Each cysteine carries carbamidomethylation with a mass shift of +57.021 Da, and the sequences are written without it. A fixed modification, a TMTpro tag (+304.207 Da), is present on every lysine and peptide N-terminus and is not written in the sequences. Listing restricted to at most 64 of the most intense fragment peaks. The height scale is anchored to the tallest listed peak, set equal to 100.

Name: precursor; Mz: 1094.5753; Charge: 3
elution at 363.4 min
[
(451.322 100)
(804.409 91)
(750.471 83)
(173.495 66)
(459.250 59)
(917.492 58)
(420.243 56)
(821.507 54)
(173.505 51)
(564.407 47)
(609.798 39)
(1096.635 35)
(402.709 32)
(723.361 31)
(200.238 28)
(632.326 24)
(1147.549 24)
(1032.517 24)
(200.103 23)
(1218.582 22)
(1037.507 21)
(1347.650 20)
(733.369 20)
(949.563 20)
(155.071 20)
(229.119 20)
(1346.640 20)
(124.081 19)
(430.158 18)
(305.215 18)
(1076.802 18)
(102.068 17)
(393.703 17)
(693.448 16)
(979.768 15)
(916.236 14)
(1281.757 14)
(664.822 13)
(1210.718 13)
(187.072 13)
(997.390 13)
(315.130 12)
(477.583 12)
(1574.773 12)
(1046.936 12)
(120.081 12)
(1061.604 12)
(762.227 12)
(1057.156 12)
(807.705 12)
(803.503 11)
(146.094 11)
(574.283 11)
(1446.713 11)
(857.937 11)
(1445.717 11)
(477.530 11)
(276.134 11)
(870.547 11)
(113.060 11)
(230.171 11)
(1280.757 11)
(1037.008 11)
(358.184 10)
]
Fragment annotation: 120.081 (F immonium) | 187.072 (internal-DA) | 200.103 (internal-AQ) | 229.119 (internal-ID) | 276.134 (internal-FQ) | 305.215 (whole tag) | 315.130 (internal-DAQ) | 420.243 (b1) | 430.158 (internal-DDAQ) | 451.322 (y1) | 564.407 (y2) | 632.326 (b3) | 693.448 (y3) | 733.369 (b4) | 750.471 (y4) | 803.503 (y5-18) | 804.409 (b5) | 821.507 (y5) | 917.492 (b6) | 949.563 (y6) | 1032.517 (b7) | 1096.635 (y7) | 1147.549 (b8) | 1218.582 (b9) | 1280.757 (y9) | 1281.757 (y9 iso1) | 1346.640 (b10) | 1347.650 (b10 iso1) | 1445.717 (b11) | 1446.713 (b11 iso1)
Best hit: DPDTAIDDAQVELDAQALFQAGELK (prob. 99%)
PTMs: only the fixed ones
Molecular formula: C131[13C]14H231N31[15N]4O50
Theoretical neutral mass: 3280.6960 Da
Source protein: Annexin A5 (Anxa5, P48036)
Protein positions: 160-184
Taxon: Mus musculus

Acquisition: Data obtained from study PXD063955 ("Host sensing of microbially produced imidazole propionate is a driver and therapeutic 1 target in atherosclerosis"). The specimen is from Mus musculus. Protein digestion was performed with trypsin. Recorded with HCD fragmentation (instrument: Orbitrap Fusion).